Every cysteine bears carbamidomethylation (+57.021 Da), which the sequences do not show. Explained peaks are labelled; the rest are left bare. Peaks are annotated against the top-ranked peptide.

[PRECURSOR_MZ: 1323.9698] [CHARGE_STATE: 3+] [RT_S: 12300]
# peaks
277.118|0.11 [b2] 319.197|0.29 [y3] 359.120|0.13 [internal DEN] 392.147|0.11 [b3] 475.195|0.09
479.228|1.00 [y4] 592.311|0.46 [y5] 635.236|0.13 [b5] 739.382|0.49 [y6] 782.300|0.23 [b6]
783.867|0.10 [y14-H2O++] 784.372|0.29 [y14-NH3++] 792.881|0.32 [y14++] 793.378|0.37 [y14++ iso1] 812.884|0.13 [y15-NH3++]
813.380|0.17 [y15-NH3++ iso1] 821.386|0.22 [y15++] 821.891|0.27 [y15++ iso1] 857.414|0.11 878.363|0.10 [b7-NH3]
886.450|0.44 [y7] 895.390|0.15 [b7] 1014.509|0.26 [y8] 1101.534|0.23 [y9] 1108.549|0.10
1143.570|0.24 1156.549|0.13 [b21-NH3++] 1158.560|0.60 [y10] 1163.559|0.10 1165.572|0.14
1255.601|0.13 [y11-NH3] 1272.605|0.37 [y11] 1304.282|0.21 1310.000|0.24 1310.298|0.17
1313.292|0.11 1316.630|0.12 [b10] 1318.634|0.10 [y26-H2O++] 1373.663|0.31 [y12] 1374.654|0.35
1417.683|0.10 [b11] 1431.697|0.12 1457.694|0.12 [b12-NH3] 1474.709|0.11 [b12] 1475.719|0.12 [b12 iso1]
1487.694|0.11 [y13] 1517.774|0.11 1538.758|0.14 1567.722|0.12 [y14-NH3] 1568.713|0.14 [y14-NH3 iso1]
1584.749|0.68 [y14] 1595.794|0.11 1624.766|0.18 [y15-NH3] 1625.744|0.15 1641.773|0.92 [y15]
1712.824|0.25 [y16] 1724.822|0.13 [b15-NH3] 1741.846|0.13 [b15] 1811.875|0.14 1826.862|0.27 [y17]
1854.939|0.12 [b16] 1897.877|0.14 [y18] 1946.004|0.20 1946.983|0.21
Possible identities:
1) FEDENFILK[+43.0058]HTGPGILSMANAGPNTNGSQFFICTAK | 99%
Monoisotopic mass: 3968.8826 Da; Bonds covered: 26 of 35; Neutral mass: 3968.888 Da; Residues whose order the peaks leave open: F1-E2, E4-N5, L8-H10, P13-I15, S17-M18, T34-K36

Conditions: Source species: Homo sapiens. Digestion protease: trypsin. Fragmented by HCD.